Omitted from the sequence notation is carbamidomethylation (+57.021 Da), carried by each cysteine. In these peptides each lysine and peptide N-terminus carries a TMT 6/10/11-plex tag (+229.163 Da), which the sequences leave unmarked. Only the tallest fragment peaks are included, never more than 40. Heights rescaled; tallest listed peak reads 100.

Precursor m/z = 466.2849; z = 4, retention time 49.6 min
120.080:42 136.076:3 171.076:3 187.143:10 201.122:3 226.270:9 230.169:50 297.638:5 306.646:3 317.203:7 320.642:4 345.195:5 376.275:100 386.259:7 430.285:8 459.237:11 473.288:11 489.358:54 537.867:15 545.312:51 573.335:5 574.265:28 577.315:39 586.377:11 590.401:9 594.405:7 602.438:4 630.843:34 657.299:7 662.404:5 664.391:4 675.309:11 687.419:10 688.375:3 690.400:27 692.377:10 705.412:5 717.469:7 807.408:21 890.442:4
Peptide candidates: {"DNDTLKDLLK": 0.99}
Calculated monoisotopic mass: 1861.1129 Da | Explained intensity: 59%
Interpreted peaks: 230.17 tag ion, 317.20 a1, 345.20 b1, 376.28 y1, 430.29 y7^3, 459.24 b2, 473.29 internal KD, 489.36 y2, 537.87 y5^2, 573.34 b6^2, 574.27 b3, 586.38 internal LKD, 594.41 y6^2, 602.44 y3, 630.84 b7^2, 657.30 b4-H2O, 675.31 b4, 687.42 internal DTLK, 717.47 y4

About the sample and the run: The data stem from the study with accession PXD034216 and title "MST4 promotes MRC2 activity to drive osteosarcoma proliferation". The biological material was derived from Homo sapiens. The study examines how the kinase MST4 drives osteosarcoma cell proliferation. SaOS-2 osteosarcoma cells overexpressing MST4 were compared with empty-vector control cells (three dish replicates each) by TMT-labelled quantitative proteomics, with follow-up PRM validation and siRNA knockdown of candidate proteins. Recorded for this sample: strain: SaOS-2; material: osteosarcoma cells; tmt mix: MST4 overexpression and empty vector control, three replicates each. Proteins were cut into peptides with trypsin. Note that the data were acquired on Orbitrap Fusion with HCD fragmentation.